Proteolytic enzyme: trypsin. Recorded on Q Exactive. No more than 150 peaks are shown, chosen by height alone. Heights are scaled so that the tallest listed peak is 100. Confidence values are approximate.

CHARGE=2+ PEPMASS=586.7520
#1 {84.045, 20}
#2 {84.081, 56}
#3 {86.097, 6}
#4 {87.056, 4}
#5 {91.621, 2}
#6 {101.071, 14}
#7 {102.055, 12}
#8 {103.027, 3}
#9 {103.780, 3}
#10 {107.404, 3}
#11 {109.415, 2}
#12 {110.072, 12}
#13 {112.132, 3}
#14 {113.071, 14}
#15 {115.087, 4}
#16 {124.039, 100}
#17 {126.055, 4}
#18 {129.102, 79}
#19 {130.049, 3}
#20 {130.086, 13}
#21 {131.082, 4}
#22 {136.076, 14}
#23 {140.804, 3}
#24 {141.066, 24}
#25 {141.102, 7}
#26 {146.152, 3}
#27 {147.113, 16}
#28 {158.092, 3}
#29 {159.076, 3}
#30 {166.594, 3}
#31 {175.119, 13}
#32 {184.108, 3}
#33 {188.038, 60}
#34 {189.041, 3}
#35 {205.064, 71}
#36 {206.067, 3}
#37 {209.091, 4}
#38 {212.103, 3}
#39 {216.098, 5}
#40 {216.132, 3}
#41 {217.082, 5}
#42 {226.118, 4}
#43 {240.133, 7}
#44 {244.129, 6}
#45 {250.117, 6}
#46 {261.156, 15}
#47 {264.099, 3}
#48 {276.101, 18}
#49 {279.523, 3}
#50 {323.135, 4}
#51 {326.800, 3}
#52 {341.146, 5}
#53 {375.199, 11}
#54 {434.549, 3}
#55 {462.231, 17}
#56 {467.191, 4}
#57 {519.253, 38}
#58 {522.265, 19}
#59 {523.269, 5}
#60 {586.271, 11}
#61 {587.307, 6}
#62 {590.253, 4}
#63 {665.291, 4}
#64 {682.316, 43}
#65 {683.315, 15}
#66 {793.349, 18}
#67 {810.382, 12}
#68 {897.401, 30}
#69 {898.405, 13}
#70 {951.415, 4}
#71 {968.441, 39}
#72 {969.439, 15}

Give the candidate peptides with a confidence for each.
GM[+15.9949]ASQYGSNNK (very high, 99%)

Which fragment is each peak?
84.05 [immonium Q-NH3], 84.08 [immonium K-NH3], 87.06 [immonium N], 101.07 [immonium Q], 129.10 [y1-H2O], 130.09 [y1-NH3], 136.08 [immonium Y], 141.07 [b2-CH4SO], 147.11 [y1], 205.06 [b2], 206.07 [b2 M+1], 212.10 [b3-CH4SO], 244.13 [y2-NH3], 261.16 [y2], 276.10 [b3], 375.20 [y3], 462.23 [y4], 519.25 [y5], 590.25 [b6-CH4SO], 665.29 [y6-NH3], 682.32 [y6], 683.32 [y6 M+1], 793.35 [y7-NH3], 897.40 [y8], 898.41 [y8 M+1], 951.42 [y9-NH3], 968.44 [y9], 969.44 [y9 M+1]